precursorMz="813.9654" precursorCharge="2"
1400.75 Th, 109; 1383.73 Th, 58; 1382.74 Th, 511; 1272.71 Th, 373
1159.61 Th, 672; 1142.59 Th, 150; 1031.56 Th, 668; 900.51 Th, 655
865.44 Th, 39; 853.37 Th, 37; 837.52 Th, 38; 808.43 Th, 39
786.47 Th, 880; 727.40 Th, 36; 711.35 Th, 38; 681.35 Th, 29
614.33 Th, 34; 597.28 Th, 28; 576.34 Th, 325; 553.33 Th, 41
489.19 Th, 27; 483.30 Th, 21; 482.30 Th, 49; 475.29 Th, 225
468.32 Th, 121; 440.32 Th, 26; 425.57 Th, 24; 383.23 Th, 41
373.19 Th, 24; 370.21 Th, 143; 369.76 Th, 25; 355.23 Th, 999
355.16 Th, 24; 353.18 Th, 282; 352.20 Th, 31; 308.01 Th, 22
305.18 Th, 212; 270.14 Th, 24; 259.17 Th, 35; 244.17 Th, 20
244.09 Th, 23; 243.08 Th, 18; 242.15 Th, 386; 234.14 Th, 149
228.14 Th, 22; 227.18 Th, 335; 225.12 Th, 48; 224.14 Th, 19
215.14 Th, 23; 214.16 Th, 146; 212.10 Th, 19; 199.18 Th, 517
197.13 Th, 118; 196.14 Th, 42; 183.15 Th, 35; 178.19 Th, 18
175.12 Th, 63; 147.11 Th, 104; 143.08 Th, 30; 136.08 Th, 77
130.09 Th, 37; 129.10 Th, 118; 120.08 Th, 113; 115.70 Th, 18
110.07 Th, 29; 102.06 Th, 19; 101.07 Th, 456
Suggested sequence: IIQLQMNPITGLASK (near certain, 99%)
Formula: C72H127N19O21S
Calculated monoisotopic mass: 1625.9175 Da
Precursor mass error: -0.7 ppm
Bonds covered: 11 of 14
Protein match: Cytochrome c oxidase subunit 4 (COX4L, Q8T4H8)
Protein positions: 153-167
Observed mass: 1625.916 Da
Stretches of unproven order: P8-I9, G11-L12
Peak annotations: y1 = 147.11, y2 = 234.14, y3 = 305.18, y5 = 475.29, y6 = 576.34, y8 = 786.47, y9 = 900.51, y10 = 1031.56, y11 = 1159.61, y13 = 1400.75, b2 = 227.18, b3 = 355.23, b4 = 468.32, y1-H2O = 129.10, y1-NH3 = 130.09, y11-NH3 = 1142.59, y13-H2O = 1382.74, y13-NH3 = 1383.73, a2 = 199.18, a4 = 440.32, internal-IT-H2O = 197.13, internal-NP = 212.10, internal-IQ-CO = 214.16, internal-IT = 215.14, internal-IQ = 242.15, internal-QLQ = 370.21, internal-LQM = 373.19, internal-PITGL = 482.30, imm Q = 101.07

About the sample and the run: This sample is of Drosophila melanogaster origin. Proteolysis: trypsin. These spectra were measured on Q Exactive.